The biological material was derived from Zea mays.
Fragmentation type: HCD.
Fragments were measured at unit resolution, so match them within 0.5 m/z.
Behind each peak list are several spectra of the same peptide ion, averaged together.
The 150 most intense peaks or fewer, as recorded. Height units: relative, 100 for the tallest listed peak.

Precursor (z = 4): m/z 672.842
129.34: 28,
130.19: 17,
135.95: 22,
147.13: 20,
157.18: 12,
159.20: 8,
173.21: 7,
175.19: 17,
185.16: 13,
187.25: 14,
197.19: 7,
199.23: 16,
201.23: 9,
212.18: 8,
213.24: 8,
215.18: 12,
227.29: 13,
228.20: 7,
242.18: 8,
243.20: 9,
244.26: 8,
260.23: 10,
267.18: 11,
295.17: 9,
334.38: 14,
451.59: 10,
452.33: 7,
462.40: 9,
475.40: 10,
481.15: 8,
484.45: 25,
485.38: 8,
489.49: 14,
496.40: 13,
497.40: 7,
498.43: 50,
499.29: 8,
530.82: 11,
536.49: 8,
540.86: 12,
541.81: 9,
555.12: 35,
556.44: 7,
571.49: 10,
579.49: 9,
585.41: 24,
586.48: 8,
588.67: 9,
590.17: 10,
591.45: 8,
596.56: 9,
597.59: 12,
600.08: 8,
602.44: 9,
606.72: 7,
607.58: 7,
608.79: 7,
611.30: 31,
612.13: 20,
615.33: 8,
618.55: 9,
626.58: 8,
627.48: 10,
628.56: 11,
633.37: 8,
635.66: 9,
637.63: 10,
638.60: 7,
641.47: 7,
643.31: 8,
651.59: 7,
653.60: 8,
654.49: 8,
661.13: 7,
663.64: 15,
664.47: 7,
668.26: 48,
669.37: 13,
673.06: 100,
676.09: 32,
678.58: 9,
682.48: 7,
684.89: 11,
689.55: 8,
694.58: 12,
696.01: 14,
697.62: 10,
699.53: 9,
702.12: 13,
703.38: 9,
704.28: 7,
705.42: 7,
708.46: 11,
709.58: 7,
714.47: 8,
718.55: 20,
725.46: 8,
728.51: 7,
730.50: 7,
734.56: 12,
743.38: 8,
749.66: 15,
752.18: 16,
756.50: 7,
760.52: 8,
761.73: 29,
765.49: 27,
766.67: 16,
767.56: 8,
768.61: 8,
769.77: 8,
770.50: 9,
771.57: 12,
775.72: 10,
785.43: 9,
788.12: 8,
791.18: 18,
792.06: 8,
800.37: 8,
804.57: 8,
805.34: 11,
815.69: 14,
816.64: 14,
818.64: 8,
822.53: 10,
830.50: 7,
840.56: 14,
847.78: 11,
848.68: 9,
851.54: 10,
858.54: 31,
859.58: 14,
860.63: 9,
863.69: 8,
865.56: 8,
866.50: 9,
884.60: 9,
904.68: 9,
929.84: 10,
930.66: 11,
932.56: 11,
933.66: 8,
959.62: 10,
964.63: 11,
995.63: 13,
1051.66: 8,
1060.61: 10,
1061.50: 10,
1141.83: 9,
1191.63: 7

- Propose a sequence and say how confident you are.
  RLLSDEGSHILLYMTGHGGDEFLK
ID confidence: confident

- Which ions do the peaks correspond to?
  * 147.13 = y1
* 260.23 = y2
* 536.49 = y4
* 708.46 = y6
* 765.49 = y7
* 1060.61 = y10
* 1191.63 = y11
* 791.18 = y14^2
* 847.78 = y15^2
* 585.41 = b5
* 714.47 = b6
* 771.57 = b7
* 858.54 = b8
* 995.63 = b9
* 498.43 = b9^2
* 555.12 = b10^2
* 668.26 = b12^2
* 749.66 = b13^2
* 865.56 = b15^2
* 718.55 = b20^3
* 1141.83 = b21^2
* 761.73 = b21^3
* 129.34 = a1
* 611.30 = y16^3 or b11^2
* 959.62 = y9 or y17^2
* 586.48 = b5 iso1
* 766.67 = y7 iso1
* 859.58 = b8 iso1

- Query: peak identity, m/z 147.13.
  m/z 147.13 represents y1, namely the last residue (K), charge 1+.

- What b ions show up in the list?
  b5, b6, b7, b8, b9, b10, b12, b13, b15, b20 and b21.

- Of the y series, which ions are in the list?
  y1, y2, y4, y6, y7, y10, y11, y14 and y15.